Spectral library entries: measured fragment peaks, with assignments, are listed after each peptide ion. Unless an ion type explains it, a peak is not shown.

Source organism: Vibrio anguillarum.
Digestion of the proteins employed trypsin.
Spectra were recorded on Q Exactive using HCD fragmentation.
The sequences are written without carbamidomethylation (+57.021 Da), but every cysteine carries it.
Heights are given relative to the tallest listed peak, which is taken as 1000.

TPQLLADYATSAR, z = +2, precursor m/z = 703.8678
[101.071, 1000] imm Q, [136.076, 179] imm Y, [158.092, 49] y1-NH3+, [171.113, 263] a2+, [175.119, 135] y1+, [181.097, 69] b2-H2O+,
[199.108, 147] b2+, [309.155, 70] b3-H2O+, [327.166, 102] b3+, [333.188, 37] y3+, [339.203, 141] internal PQL, [412.256, 47] a4+,
[440.251, 82] b4+, [505.273, 41] y5+, [668.336, 132] y6+, [783.364, 79] y7+, [854.401, 132] y8+, [967.484, 110] y9+,
[1080.567, 53] y10+
Estimated confidence: almost certain, 99%

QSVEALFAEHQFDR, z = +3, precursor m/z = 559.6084
[120.081, 1000] imm F, [157.134, 155] internal AL-CO, [159.113, 137] internal SV-CO, [173.092, 105] internal EA-CO, [175.119, 462] y1+, [183.077, 52] internal EA-H2O,
[185.128, 95] internal AL, [187.108, 73] internal SV, [188.103, 52] a2+, [198.088, 223] b2-H2O+, [199.072, 96] b2-NH3+, [201.087, 161] internal EA,
[201.124, 62] internal VE-CO, [216.098, 61] b2+, [229.118, 172] internal VE, [233.165, 72] internal LF-CO, [261.159, 56] internal LF, [290.147, 55] y2+,
[298.140, 65] b3-NH3+, [300.155, 83] internal VEA, [314.171, 56] internal EAL, [437.215, 88] y3+, [497.238, 112] b5-H2O+, [525.245, 55] y8++,
[565.273, 144] y4+, [610.320, 59] b6-H2O+, [702.332, 122] y5+, [831.376, 77] y6+, [902.411, 90] y7+, [1049.484, 54] y8+
Estimated confidence: almost certain, 99%

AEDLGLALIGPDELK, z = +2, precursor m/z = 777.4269
[129.102, 174] y1-H2O+, [147.113, 144] y1+, [155.082, 136] internal GP, [171.113, 144] internal LG, [173.092, 327] a2+, [201.087, 545] b2+,
[201.123, 207] internal DL-CO, [213.087, 110] internal PD, [229.119, 125] internal DL, [242.150, 213] internal GLA, [245.077, 202] internal ED, [260.197, 156] y2+,
[270.108, 163] internal GPD, [284.197, 109] internal LGL, [286.140, 256] internal DLG, [316.114, 1000] b3+, [342.130, 173] internal PDE, [355.234, 173] internal LGLA,
[371.229, 136] y3-H2O+, [389.240, 111] y3+, [399.151, 195] internal GPDE, [455.214, 116] internal PDEL, [486.220, 129] b5+, [601.320, 295] y5+,
[658.341, 985] y6+, [670.340, 100] b7+, [771.425, 383] y7+, [884.509, 206] y8+, [955.547, 325] y9+, [1125.652, 202] y11+
Estimated confidence: almost certain, 99%